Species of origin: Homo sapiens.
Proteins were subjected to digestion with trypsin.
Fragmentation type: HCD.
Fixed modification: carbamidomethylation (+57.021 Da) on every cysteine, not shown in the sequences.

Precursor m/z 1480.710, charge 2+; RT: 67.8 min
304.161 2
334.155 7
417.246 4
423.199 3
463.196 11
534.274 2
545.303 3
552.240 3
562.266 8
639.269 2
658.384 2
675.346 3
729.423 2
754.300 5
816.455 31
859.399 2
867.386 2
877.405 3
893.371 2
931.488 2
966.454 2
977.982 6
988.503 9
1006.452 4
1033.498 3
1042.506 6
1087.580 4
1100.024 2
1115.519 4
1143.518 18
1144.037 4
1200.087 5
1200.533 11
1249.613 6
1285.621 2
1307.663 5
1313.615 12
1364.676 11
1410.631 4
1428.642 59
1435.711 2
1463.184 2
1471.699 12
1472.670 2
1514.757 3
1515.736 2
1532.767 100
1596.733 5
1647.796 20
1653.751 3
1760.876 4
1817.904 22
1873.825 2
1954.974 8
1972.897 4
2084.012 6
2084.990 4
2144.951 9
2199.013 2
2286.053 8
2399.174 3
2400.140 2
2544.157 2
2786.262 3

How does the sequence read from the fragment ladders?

The neutral mass of the precursor (m/z 1480.710, 2+) is 2959.405 Da.

The y series is read from the C-terminus and starts from water plus a proton (19.018):
y2 304.161: +285.143 = possibly E + R, or V + W (order not shown)
y3 417.246: +113.085 = L/I
y4 545.303: +128.057 = Q
y5 658.384: +113.081 = L/I
y6 729.423: +71.039 = A
y7 816.455: +87.032 = S
y8 931.488: +115.033 = D
y9 988.503: +57.015 = G
y10 1087.580: +99.077 = V
y12 1307.663: +220.083 = possibly G + Y (order not shown)
y13 1364.676: +57.013 = G
y14 1435.711: +71.035 = A
y15 1532.767: +97.056 = P
y16 1647.796: +115.029 = D
y17 1760.876: +113.080 = L/I
y18 1817.904: +57.028 = G
y19 1954.974: +137.070 = H
y20 2084.012: +129.038 = E
y22 2286.053: +202.041 = possibly D + S (order not shown)
What remains between the final y ion and the whole peptide (MH+)? 674.36 = an unresolved gap

b series, read from the N-terminus, beginning at a proton (1.007):
b2 334.155: +333.148 = possibly F + W (order not shown)
b3 463.196: +129.041 = E
b4 562.266: +99.070 = V
b5 675.346: +113.080 = L/I
b7 877.405: +202.059 = possibly A + M, or D + S (order not shown)
b8 1006.452: +129.047 = E
b9 1143.518: +137.066 = H
b10 1200.533: +57.015 = G
b11 1313.615: +113.082 = L/I
b12 1428.642: +115.027 = D
b14 1596.733: +168.091 = possibly A + P (order not shown)
b15 1653.751: +57.018 = G
b17 1873.825: +220.074 = possibly G + Y (order not shown)
b18 1972.897: +99.072 = V
b20 2144.951: +172.054 = possibly D + G (order not shown)
b? 2544.157: +399.206 = an unresolved gap
Taking water and the last b ion from MH+ leaves 398.25 = an unresolved gap

Combined: <333.148>EVL<202.059>EHGLDPAG<220.074>VGDSALQL<285.143>. These steps give only the mass of each gap. Each L may be isoleucine.

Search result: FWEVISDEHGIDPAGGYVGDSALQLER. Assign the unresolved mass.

333.148 Da is FW, whose residues add up to 333.148.
202.059 Da is SD, whose residues add up to 202.059.
220.074 Da is GY, whose residues add up to 220.085.
285.143 Da is ER, whose residues add up to 285.144.
Its calculated mass is 2959.399 Da, and the precursor gives 2959.405.

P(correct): 99%
Explained peaks: 304.161 -> y2, 334.155 -> b2, 417.246 -> y3, 423.199 -> int. HGID, 463.196 -> b3, 534.274 -> a4, 545.303 -> y4, 562.266 -> b4, 658.384 -> y5, 675.346 -> b5, 729.423 -> y6, 816.455 -> y7, 859.399 -> b7-H2O, 877.405 -> b7, 931.488 -> y8, 977.982 -> y19++, 988.503 -> y9, 1006.452 -> b8, 1033.498 -> y20-H2O++, 1042.506 -> y20++, 1087.580 -> y10, 1100.024 -> y21++, 1115.519 -> a9, 1143.518 -> b9, 1200.087 -> y23++, 1200.533 -> b10, 1249.613 -> y24++, 1285.621 -> a11, 1307.663 -> y12, 1313.615 -> b11, 1364.676 -> y13, 1410.631 -> b12-H2O, 1428.642 -> b12, 1435.711 -> y14, 1471.699 -> parent-H2O++, 1514.757 -> y15-H2O, 1515.736 -> y15-NH3, 1532.767 -> y15, 1596.733 -> b14, 1647.796 -> y16, 1653.751 -> b15, 1760.876 -> y17, 1817.904 -> y18, 1873.825 -> b17, 1954.974 -> y19, 1972.897 -> b18, 2084.012 -> y20, 2144.951 -> b20, 2199.013 -> y21, 2286.053 -> y22, 2544.157 -> b24, 2786.262 -> b26